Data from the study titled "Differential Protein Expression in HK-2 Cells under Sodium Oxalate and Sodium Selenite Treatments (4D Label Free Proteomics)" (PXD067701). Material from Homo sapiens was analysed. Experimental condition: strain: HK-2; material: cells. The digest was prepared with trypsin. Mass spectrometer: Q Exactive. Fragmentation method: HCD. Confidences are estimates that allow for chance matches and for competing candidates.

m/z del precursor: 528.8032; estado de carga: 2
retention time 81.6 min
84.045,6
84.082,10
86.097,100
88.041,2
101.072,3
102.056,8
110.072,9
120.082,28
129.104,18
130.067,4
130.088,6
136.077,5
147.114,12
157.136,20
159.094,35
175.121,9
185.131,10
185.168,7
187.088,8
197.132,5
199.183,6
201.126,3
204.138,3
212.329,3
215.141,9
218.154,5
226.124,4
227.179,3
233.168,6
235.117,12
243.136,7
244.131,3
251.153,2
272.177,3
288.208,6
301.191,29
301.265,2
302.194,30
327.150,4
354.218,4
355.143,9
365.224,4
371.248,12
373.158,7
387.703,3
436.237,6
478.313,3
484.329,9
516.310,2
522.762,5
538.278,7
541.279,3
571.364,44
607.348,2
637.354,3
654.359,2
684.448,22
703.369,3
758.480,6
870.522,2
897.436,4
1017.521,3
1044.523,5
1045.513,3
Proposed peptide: EGWLSLPVR - 99%
Theoretical neutral mass: 1055.5764 Da | Precursor error: +14.6 ppm | Bond coverage: 6 of 8 | Protein match: Rho-associated protein kinase 2 (ROCK2, O75116) | Precursor neutral mass: 1055.592 Da
Fragment assignments: y1 at 175.121; y3 at 371.248; y4 at 484.329; y5 at 571.364; y6 at 684.448; y7 at 870.522; b3 at 373.158; y3-NH3 at 354.218; b3-H2O at 355.143; a1 at 102.056; internal PV at 197.132; internal LS at 201.126; E-H2O immonium at 84.045; L/I immonium at 86.097; W immonium at 159.094